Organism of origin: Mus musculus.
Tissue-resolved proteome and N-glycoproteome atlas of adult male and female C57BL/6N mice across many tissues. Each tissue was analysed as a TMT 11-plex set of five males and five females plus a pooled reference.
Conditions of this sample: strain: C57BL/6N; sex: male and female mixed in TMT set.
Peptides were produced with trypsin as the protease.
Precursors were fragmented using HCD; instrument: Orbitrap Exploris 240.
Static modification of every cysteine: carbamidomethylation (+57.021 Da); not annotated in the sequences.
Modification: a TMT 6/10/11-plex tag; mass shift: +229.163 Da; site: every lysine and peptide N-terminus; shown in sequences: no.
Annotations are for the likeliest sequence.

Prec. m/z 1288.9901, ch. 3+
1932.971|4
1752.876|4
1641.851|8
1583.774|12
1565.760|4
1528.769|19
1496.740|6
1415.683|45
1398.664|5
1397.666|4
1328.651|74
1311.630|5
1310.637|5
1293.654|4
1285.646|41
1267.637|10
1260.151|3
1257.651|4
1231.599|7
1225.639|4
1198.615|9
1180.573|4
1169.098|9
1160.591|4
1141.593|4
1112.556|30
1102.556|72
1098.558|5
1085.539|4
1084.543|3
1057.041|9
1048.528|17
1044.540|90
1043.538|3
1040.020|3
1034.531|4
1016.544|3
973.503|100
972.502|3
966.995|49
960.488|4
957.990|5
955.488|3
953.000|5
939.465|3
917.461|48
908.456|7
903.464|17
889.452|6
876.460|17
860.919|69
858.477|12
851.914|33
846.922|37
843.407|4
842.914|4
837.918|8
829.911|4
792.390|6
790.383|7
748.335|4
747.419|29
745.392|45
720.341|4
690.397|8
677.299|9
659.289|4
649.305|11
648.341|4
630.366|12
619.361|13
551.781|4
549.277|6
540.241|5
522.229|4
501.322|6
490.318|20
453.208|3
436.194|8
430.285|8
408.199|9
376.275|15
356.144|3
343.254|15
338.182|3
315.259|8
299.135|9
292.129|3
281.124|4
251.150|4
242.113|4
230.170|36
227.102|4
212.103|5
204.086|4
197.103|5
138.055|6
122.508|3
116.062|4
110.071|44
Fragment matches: 110.071 (Imm-H); 212.103 (PN internal); 227.102 (PE internal); 230.170 (tag ion); 242.113 (PGS internal); 251.150 (HI internal); 281.124 (SPN-H2O internal); 292.129 (YQ internal); 299.135 (SPN internal); 315.259 (a1); 338.182 (SHI internal); 343.254 (b1); 356.144 (EPE internal); 376.275 (y1); 430.285 (b2); 436.194 (PNSH internal); 453.208 (PGSPN internal); 490.318 (y2); 501.322 (b3); 540.241 (PGSPNS internal); 549.277 (PNSHI internal); 551.781 (y8++); 619.361 (y3); 630.366 (b4); 648.341 (PNSHIV internal); 690.397 (y4); 745.392 (b5); 747.419 (y5); 851.914 (b15-H2O++); 858.477 (b6); 860.919 (b15++); 876.460 (y6); 908.456 (b16-H2O++); 917.461 (b16++); 955.488 (b7-H2O); 957.990 (b17-H2O++); 966.995 (b17++); 973.503 (b7); 1016.544 (a8); 1040.020 (b18-NH3++); 1044.540 (b8); 1048.528 (b18++); 1084.543 (y8-H2O); 1085.539 (y8-NH3); 1102.556 (y8); 1112.556 (b19++); 1141.593 (b9); 1160.591 (b20-NH3++); 1169.098 (b20++); 1198.615 (b10); 1225.639 (b21++); 1231.599 (y9); 1257.651 (a11); 1260.151 (b22-H2O++); 1267.637 (b11-H2O); 1285.646 (b11); 1310.637 (y10-H2O); 1311.630 (y10-NH3); 1328.651 (y10); 1397.666 (y11-H2O); 1398.664 (y11-NH3); 1415.683 (y11); 1496.740 (b13); 1528.769 (y12); 1565.760 (b14-H2O); 1583.774 (b14); 1641.851 (y13); 1752.876 (y14-NH3); 1932.971 (b17)
Assignment: LSAEDLDAPGSPNSHIVYQLLSPEPEEGAENK
Chance of being right: 99%
Calculated mass: 3863.9471 Da
Precursor error: +0.4 ppm
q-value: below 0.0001
Protein: Cadherin-16 (Cdh16, O88338)
Residues: 360-391
Protein's organism: Mus musculus